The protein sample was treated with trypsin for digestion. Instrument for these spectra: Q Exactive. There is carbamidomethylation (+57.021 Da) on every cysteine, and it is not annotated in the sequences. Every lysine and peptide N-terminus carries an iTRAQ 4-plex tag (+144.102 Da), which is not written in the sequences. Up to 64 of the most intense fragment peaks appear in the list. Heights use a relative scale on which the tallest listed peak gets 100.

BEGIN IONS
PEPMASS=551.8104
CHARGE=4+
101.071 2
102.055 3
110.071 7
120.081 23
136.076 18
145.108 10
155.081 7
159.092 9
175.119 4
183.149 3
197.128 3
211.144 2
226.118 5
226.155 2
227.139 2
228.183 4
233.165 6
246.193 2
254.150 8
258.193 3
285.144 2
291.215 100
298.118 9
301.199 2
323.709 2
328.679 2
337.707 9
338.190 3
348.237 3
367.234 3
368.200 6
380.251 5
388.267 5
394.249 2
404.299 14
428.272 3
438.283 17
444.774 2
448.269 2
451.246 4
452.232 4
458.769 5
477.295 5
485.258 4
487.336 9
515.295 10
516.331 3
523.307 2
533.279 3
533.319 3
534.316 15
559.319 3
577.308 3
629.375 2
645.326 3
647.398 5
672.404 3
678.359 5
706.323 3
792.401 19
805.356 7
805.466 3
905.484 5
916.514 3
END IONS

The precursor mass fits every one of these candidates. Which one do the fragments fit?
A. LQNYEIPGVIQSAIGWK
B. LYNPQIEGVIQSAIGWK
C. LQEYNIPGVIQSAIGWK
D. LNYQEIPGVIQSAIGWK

It is C, LQEYNIPGVIQSAIGWK. Matched fragment ions of the b and y series: 8 for A, 6 for B, 10 for C and 8 for D.

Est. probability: 99%
Peak assignments: [(101.07, "imm. Q"), (102.06, "imm. E"), (136.08, "imm. Y"), (145.11, "tag ion"), (155.08, "internal PG"), (159.09, "imm. W"), (183.15, "internal IP-CO"), (211.14, "internal IP"), (254.15, "internal PGV"), (258.19, "b1"), (291.22, "y1"), (367.23, "internal IPGV"), (477.30, "y2"), (515.30, "b3"), (534.32, "y3"), (647.40, "y4"), (678.36, "b4"), (792.40, "b5"), (805.47, "y6"), (905.48, "b6")]